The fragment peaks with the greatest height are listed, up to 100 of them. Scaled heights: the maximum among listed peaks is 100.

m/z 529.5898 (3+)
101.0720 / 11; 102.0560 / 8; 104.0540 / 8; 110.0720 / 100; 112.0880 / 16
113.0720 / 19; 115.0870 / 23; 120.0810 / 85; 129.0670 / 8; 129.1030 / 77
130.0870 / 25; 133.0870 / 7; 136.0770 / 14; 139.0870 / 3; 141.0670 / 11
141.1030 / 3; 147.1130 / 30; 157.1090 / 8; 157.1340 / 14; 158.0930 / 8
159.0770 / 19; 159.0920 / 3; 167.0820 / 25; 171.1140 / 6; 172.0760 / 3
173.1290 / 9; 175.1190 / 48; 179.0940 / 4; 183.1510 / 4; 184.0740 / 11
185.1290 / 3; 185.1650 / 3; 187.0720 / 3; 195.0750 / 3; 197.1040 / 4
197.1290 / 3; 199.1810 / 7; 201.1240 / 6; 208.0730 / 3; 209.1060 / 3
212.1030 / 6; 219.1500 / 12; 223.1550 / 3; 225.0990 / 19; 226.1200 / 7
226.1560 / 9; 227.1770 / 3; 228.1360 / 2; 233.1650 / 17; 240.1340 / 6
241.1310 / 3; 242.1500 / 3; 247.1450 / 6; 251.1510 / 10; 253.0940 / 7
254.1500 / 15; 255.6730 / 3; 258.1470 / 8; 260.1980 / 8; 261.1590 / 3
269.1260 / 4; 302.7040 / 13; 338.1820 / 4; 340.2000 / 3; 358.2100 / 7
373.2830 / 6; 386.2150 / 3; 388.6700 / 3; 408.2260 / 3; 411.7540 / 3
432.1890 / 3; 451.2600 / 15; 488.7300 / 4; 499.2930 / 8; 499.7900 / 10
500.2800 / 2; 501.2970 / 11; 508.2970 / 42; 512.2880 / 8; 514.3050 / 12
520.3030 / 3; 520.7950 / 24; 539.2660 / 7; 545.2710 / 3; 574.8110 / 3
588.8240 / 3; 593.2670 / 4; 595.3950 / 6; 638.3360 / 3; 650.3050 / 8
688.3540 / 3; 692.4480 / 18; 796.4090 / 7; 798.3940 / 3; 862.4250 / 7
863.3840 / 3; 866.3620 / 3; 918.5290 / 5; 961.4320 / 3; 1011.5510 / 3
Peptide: S(ph)ALSHDGESLHLLK
Reliability: weak
Next best: SALS(ph)HDGESLHLLK (very weak); SALSHDGES(ph)LHLLK (very weak)
The peaks do not settle the modification site.
Source protein: Autophagy-related protein 11 (apg-8, Q7S055) | Species: Neurospora crassa
What each peak is (best match): immonium E at 102.0560, immonium H at 110.0720, y1-H2O at 129.1030, y1-NH3 at 130.0870, b2-H3PO4 at 141.0670, y1 at 147.1130, b3-H3PO4 at 254.1500, y4++ at 255.6730, y2 at 260.1980, LSH internal at 338.1820, y3 at 373.2830, y10++ at 574.8110, b6-H3PO4 at 593.2670, y6-H2O at 692.4480, b9-H3PO4 at 866.3620, y9 at 1011.5510

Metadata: In terms of species, the sample is from Neurospora crassa. The sample: strain: FGSC 2489; genotype: wild type; medium: Vogel's salts, pre-grown on 2% sucrose; treatment: cellobiose; dose: 0.5%; time: 2 minute; extract: IMAC phosphopeptide enrichment. Protein digestion was performed with trypsin. Run on Q Exactive.